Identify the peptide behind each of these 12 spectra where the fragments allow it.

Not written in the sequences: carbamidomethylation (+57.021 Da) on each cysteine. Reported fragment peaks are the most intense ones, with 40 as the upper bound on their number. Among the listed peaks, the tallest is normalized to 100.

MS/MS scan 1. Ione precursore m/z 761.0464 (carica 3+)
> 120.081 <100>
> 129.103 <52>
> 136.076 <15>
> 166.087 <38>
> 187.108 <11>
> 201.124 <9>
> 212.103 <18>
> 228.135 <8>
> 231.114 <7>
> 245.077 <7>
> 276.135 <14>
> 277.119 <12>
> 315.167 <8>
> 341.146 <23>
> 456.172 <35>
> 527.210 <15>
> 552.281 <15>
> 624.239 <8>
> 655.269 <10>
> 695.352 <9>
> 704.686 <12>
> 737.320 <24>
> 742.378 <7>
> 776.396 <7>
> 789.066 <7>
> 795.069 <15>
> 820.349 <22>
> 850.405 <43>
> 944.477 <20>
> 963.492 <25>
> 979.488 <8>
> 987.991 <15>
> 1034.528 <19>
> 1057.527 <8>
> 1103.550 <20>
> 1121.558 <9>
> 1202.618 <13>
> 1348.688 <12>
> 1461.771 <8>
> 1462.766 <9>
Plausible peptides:
1. DEQNHLLIASVQLPNEDAQF (confidence 90%)
Peak annotations:
166.087: y_1
820.349: y_7
245.077: b_2
624.239: b_5
737.320: b_6
850.405: b_7
963.492: b_8
1034.528: b_9
1121.558: b_10
1348.688: b_12
1461.771: b_13
276.135: y_2-H2O
277.119: y_2-NH3
1103.550: b_10-H2O
552.281: b_10-H2O++
1202.618: b_11-H2O
187.108: internal SV
212.103: internal PN
228.135: internal VQ
315.167: internal SVQ
341.146: internal PNE
456.172: internal PNED
527.210: internal PNEDA
655.269: internal PNEDAQ
120.081: imm. F
1462.766: b_13 isotope

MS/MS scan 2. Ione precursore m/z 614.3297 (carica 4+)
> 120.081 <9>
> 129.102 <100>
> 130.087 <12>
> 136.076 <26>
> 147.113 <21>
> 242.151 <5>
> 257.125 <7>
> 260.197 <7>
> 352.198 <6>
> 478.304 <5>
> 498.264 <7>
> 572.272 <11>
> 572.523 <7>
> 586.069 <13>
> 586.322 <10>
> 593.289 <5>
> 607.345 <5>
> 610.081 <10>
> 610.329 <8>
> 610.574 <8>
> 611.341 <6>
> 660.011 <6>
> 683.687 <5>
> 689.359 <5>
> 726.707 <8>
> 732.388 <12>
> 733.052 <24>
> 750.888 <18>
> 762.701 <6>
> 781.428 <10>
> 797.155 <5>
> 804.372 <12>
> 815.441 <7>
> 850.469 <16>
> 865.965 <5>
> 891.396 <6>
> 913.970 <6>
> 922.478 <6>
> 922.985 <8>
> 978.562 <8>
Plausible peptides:
1. (ac)-AKQQINTKSSNYAKDKEAFLK (confidence 99%)
Peak annotations:
147.113: y_1
260.197: y_2
478.304: y_4
607.345: y_5
850.469: y_7
978.562: y_8
750.888: y_13++
922.478: y_16++
586.069: y_20++++
242.151: b_2
498.264: b_4
129.102: y_1-H2O
130.087: y_1-NH3
913.970: y_16-NH3++
352.198: b_3-H2O
610.081: p-NH3++++
257.125: internal QQ
120.081: imm. F
136.076: imm. Y
586.322: y_20++++ isotope
610.329: p-NH3++++ isotope
922.985: y_16++ isotope

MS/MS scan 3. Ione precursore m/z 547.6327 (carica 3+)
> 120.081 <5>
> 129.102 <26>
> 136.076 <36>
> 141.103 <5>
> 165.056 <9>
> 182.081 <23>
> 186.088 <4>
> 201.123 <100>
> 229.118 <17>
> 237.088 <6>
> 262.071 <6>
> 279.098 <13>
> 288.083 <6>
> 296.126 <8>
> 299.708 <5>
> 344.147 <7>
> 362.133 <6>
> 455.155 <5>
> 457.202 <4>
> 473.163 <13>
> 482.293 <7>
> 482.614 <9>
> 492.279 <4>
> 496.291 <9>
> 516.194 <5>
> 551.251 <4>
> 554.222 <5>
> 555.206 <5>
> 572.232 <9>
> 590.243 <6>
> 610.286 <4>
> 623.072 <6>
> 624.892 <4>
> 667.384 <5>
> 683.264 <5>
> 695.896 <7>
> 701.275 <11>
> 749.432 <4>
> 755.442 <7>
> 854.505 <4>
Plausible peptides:
1. DRKILEVHVDKGMT (confidence 90%)
Peak annotations:
551.251: y_5
755.442: b_6
854.505: b_7
496.291: b_8++
667.384: b_11++
695.896: b_12++

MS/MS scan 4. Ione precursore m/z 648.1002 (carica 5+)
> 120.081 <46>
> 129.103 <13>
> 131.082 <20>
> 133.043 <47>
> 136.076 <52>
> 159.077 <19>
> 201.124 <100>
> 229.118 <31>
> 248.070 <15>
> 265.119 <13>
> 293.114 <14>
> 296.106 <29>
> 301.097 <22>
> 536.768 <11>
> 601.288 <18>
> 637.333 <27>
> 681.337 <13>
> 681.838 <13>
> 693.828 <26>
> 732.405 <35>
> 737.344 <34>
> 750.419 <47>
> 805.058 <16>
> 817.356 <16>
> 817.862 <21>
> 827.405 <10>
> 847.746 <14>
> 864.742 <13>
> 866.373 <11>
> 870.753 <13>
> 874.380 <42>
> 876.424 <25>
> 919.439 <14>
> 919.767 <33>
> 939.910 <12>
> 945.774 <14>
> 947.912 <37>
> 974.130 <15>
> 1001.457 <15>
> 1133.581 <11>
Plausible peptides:
1. DLSSAEERVQNIFNCSGQESSAGGRRASHS (confidence 90%)
Peak annotations:
536.768: y_11++
601.288: y_12++
693.828: y_14++
737.344: y_15++
817.356: y_16++
874.380: y_17++
947.912: y_18++
229.118: b_2
201.124: a_2
120.081: imm. F
133.043: imm. C(cam)
817.862: y_16++ isotope

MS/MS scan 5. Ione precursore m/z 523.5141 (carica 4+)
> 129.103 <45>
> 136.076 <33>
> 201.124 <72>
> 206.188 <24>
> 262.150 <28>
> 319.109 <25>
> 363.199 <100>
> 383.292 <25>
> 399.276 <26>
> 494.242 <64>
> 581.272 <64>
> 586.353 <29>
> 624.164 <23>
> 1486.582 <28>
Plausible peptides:
1. DLTKKISKDSYGSSSMTSR (confidence 90%)
Peak annotations:
262.150: y_2
363.199: y_3
494.242: y_4
581.272: y_5
586.353: b_5
201.124: a_2
136.076: imm. Y

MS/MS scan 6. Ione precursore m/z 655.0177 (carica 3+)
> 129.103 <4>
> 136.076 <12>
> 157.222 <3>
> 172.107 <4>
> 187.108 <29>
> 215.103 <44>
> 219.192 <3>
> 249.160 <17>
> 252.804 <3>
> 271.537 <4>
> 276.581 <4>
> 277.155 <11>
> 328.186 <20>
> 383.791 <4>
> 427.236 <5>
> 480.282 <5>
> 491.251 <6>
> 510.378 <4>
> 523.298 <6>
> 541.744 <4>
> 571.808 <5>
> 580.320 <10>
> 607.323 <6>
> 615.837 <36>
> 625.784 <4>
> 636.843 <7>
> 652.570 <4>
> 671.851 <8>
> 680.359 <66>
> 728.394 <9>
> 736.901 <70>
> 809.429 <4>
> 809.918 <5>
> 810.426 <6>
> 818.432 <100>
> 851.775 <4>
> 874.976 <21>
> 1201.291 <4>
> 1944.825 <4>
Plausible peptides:
1. DVIYIEANSGAVKRQGRS (confidence 90%)
Peak annotations:
523.298: y_10++
580.320: y_11++
615.837: y_12++
680.359: y_13++
736.901: y_14++
818.432: y_15++
874.976: y_16++
215.103: b_2
328.186: b_3
491.251: b_4
571.808: y_11-NH3++
607.323: y_12-NH3++
728.394: y_14-NH3++
809.429: y_15-H2O++
809.918: y_15-NH3++
671.851: b_13-H2O++
187.108: a_2
249.160: internal IY-CO
277.155: internal IY
136.076: imm. Y
810.426: y_15-NH3++ isotope

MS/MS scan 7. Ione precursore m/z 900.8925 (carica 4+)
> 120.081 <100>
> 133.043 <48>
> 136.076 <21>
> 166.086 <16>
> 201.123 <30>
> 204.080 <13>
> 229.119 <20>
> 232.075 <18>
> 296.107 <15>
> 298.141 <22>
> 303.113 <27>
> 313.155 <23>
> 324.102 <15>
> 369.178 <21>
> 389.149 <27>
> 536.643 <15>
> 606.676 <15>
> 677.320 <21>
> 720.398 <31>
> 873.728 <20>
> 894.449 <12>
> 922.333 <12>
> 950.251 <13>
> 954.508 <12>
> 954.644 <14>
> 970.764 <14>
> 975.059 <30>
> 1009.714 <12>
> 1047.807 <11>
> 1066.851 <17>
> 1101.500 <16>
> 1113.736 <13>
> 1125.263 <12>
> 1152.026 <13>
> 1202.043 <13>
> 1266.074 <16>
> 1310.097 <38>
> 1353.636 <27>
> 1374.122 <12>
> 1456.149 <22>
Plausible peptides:
1. DLCAACYESGATTNQHTTEHPMQCILSRSDF (confidence 90%)
Peak annotations:
166.086: y_1
1353.636: y_11
677.320: y_11++
1202.043: y_20++
1266.074: y_22++
1374.122: y_24++
970.764: y_25+++
229.119: b_2
389.149: b_3
201.123: a_2
303.113: internal CAA
120.081: imm. F
133.043: imm. C(cam)
136.076: imm. Y

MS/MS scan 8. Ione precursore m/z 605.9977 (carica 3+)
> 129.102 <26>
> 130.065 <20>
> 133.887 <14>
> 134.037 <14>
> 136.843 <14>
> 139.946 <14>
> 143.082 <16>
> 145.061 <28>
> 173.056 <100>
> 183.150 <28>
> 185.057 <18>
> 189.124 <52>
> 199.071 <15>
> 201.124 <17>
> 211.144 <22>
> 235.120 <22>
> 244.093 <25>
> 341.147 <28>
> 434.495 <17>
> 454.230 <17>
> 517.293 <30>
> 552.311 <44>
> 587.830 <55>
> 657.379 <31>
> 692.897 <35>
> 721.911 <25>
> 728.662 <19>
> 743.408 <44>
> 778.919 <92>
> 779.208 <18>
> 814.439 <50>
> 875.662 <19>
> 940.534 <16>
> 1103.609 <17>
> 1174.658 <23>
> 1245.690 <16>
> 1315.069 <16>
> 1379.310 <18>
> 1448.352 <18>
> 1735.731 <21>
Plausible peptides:
1. DGAPLPHASLRALWAAAV (confidence 90%)
Peak annotations:
189.124: y_2
173.056: b_2
244.093: b_3
341.147: b_4
454.230: b_5
743.408: b_14++
778.919: b_15++
814.439: b_16++
145.061: a_2

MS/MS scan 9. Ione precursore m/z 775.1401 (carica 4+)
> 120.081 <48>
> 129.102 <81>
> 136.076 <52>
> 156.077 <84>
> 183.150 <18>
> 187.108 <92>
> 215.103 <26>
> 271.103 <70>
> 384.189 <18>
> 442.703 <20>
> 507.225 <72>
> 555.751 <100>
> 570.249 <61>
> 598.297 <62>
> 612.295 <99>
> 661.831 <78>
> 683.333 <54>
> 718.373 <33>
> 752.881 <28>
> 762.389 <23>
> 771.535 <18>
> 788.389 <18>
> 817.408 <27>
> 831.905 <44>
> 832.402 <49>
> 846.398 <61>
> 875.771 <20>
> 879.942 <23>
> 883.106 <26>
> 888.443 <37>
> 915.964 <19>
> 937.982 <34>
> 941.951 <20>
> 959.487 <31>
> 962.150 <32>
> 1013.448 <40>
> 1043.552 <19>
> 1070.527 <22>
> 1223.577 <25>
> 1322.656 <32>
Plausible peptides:
1. DVDFHRNEPIVLSASSDKQLYLGEIDH (confidence 99%)
Peak annotations:
156.077: y_1
271.103: y_2
384.189: y_3
570.249: y_5
683.333: y_6
846.398: y_7
959.487: y_8
752.881: y_13++
788.389: y_14++
831.905: y_15++
888.443: y_16++
937.982: y_17++
215.103: b_2
442.703: b_7++
1013.448: b_8
507.225: b_8++
555.751: b_9++
1223.577: b_10
612.295: b_10++
1322.656: b_11
661.831: b_11++
718.373: b_12++
941.951: b_17++
1070.527: y_9-NH3
879.942: y_16-NH3++
832.402: b_15-NH3++
187.108: a_2
120.081: imm. F
136.076: imm. Y

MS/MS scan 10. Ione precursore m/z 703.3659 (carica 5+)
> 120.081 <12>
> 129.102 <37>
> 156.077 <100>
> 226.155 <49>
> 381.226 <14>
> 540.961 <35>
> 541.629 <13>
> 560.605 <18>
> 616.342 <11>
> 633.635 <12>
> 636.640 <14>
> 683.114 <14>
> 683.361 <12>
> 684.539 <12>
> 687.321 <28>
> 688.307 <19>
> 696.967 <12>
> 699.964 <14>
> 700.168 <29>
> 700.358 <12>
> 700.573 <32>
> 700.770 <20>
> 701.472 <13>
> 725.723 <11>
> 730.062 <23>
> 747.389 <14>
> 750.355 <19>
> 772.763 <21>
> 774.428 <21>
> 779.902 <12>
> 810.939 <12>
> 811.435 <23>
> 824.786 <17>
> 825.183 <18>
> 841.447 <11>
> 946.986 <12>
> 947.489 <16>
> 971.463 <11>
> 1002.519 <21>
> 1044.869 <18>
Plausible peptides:
1. DEWRPAERPVQKKPKDNLKPEGEFEQPKH (confidence 60%)
2. other (confidence 40%)
Peak annotations:
156.077: y_1
381.226: y_3
971.463: y_8
946.986: y_16++
810.939: b_13++
540.961: b_13+++
730.062: b_18+++
772.763: b_19+++
1044.869: b_26+++
1002.519: y_17-NH3++
699.964: p-NH3^5
120.081: imm. F
700.168: p-NH3^5 isotope
811.435: b_13++ isotope
947.489: y_16++ isotope

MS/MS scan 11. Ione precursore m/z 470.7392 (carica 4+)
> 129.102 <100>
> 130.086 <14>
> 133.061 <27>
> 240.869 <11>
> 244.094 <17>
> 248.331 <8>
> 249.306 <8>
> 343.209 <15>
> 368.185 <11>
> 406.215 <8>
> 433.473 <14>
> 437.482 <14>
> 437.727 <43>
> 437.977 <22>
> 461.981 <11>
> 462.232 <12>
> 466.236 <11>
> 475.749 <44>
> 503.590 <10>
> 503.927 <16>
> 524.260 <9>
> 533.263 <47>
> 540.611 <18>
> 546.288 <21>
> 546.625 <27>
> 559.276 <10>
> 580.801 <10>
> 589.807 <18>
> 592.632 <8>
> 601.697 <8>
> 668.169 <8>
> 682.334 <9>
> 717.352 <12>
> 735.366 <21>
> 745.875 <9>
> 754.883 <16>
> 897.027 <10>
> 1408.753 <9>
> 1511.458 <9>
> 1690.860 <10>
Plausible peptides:
1. DQKSDKLDSKSDRTEK (confidence 90%)
Peak annotations:
735.366: y_6
368.185: y_6++
475.749: y_8++
533.263: y_9++
589.807: y_10++
754.883: y_13++
503.590: y_13+++
546.288: y_14+++
244.094: b_2
129.102: y_1-H2O
130.086: y_1-NH3
717.352: y_6-H2O
524.260: y_9-H2O++
580.801: y_10-H2O++
745.875: y_13-H2O++
466.236: p-H2O++++
503.927: y_13+++ isotope
546.625: y_14+++ isotope

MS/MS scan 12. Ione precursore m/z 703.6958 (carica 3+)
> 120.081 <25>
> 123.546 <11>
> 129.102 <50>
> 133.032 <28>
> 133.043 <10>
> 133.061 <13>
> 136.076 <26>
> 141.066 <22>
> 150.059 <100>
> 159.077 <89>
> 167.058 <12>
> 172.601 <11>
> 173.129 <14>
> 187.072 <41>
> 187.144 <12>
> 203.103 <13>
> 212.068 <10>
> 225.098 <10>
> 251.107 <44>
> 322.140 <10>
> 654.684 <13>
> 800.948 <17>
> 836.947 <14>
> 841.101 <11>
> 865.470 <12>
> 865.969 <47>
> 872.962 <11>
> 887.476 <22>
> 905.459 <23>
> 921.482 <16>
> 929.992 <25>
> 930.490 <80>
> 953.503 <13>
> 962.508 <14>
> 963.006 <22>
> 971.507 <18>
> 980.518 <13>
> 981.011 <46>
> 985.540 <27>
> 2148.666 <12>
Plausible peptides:
1. DALNQLKRKEKEFEETM (confidence 90%)
Peak annotations:
150.059: y_1
251.107: y_2
905.459: y_14++
187.072: b_2
800.948: b_13++
865.470: b_14++
929.992: b_15++
980.518: b_16++
953.503: y_15-NH3++
921.482: b_15-NH3++
971.507: b_16-H2O++
159.077: a_2
120.081: imm. F

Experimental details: The sample was sourced from Trichoplusia ni. Sample details: strain: High Five cells; material: purified recombinant human UBR4/KCMF1/CALM1 complex with copurified insect proteins; extract: HisTrap affinity and size-exclusion purification. Enzyme: Asp-N. The peptide ions were fragmented by HCD; the mass spectrometer was Orbitrap Exploris 480.